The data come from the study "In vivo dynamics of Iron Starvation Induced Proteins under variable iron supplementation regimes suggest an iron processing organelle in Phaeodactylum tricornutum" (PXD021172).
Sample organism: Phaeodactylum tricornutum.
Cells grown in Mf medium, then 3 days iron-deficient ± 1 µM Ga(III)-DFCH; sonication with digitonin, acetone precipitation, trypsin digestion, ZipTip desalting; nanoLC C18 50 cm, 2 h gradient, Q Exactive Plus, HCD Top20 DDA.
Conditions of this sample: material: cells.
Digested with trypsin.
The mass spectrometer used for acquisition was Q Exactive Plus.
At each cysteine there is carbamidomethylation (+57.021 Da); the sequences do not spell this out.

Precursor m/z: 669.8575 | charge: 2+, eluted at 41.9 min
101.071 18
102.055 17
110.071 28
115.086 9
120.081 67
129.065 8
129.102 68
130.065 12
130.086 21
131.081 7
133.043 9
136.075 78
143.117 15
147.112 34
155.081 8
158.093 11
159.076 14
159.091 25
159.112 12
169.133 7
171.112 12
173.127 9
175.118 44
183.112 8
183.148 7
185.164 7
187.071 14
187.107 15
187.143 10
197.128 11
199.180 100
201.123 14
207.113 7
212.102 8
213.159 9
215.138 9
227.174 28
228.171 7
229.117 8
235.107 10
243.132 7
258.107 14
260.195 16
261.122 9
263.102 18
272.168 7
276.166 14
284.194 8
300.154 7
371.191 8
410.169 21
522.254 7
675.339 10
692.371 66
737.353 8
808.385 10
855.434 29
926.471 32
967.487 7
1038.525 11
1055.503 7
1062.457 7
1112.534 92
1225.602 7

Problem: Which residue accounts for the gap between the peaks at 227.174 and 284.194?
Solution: Gap 57.020: glycine (G), residue mass 57.021.

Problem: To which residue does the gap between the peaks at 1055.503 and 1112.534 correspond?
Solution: The observed gap, 57.031, agrees with the residue mass of glycine (G), 57.021.

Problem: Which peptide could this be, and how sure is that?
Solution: IIGEAYPYVASR
Confidence: firm, 99%

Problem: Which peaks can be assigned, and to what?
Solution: 199.180 (a2+), 1112.534 (y10+), 136.075 (immonium Y), 692.371 (y6+), 175.118 (y1+), 926.471 (y8+), 855.434 (y7+), 227.174 (b2+), 102.055 (immonium E), 143.117 (int. IG-CO), 258.107 (int. GEA), 159.076 (int. AS), 187.071 (int. GE), 171.112 (int. IG), 158.093 (y1-NH3+), 675.339 (y6-NH3+), 235.107 (int. AY), 261.122 (int. YP), 371.191 (int. IGEA), 284.194 (b3+), 207.113 (int. AY-CO), 131.081 (int. AS-CO), 1055.503 (y9+), 300.154 (int. IGE)

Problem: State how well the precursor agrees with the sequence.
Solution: The calculated m/z is 669.8563, so the error is +1.9 ppm.